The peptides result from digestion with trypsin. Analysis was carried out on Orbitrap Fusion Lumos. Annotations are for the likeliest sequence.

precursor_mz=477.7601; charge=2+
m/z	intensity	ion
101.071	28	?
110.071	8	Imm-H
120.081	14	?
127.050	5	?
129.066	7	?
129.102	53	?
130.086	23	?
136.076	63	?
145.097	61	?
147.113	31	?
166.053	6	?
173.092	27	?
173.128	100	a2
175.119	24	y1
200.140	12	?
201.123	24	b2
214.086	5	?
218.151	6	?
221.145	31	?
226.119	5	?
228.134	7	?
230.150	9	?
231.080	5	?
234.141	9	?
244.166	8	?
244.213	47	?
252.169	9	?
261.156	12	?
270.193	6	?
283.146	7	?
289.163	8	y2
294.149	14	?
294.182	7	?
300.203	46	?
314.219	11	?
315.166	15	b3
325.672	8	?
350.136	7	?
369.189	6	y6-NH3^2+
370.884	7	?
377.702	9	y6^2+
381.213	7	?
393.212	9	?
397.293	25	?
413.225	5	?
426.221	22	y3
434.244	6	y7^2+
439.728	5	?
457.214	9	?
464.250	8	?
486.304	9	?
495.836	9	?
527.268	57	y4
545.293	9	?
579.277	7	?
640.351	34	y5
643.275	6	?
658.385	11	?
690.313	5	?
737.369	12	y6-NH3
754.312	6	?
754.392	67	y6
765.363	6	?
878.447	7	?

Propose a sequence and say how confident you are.
SLNLTHNR, firm

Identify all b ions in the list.
b2 and b3.